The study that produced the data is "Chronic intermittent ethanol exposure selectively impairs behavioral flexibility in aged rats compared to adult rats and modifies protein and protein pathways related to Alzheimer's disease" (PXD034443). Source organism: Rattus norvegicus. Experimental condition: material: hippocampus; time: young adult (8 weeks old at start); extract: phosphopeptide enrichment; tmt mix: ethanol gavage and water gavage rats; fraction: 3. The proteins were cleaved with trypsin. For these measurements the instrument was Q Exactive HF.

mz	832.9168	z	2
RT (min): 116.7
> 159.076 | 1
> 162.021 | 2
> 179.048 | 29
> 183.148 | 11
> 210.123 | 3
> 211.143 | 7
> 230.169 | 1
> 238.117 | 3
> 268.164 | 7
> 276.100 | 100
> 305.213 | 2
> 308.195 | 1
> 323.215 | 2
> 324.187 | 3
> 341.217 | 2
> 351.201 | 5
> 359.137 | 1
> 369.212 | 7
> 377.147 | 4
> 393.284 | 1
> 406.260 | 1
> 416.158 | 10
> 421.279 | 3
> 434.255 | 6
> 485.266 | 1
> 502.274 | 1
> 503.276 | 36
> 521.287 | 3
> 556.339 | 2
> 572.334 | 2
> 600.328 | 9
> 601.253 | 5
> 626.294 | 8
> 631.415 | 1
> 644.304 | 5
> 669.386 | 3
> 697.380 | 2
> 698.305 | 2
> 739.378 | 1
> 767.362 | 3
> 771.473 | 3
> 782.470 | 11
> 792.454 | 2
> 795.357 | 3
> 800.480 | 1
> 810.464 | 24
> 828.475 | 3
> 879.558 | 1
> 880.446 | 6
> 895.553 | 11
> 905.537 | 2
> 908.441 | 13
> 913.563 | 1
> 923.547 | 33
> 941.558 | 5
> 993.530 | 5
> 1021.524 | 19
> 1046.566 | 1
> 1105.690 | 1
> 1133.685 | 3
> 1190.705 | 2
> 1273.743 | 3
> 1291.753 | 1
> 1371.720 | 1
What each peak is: 179.048 is y1 +C(cam), 276.100 is y2 +P, 377.147 is y3 +T, 644.304 is y6 +PLG, 434.255 is b1 +(tmtpro)-E, 601.253 is b2 +S(ph), 698.305 is b3 +P, 795.357 is b4 +P, 908.441 is b5 +L, 1021.524 is b6 +L, 359.137 is y3-H2O, 416.158 is y4-H2O, 626.294 is y6-H2O, 739.378 is y7-H2O, 1046.566 is y10-H2O, 503.276 is b2-H3PO4, 600.328 is b3-H3PO4, 697.380 is b4-H3PO4, 810.464 is b5-H3PO4, 923.547 is b6-H3PO4, 1133.685 is b8-H3PO4, 1190.705 is b9-H3PO4, 1291.753 is b10-H3PO4, 1371.720 is b10-H2O, 406.260 is a1, 767.362 is a4, 880.446 is a5, 993.530 is a6, 159.076 is internal-GT, 183.148 is internal-PL-CO, 211.143 is internal-PL, 268.164 is internal-PLG, 308.195 is internal-PPL, 369.212 is internal-PLGT, 421.279 is internal-PPLL, 631.415 is internal-PPLLPL, 305.213 is intact tag
Likeliest peptide: (tmtpro)-ES(ph)PPLLPLGTPC(cam)
Conf.: 99%
Modified residues: a TMTpro tag on the N-terminus, phosphorylation on S2 and carbamidomethylation on C12 | Formula: C65[13C]7H119N14[15N]2O24PS | Mass error: -1.6 ppm | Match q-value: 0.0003 | Source protein: G-protein coupled receptor 37-like 1 (Gpr37l1, Q9QYC5) | Precursor neutral mass: 1663.819 Da | Residues the ladder does not order: P7-G9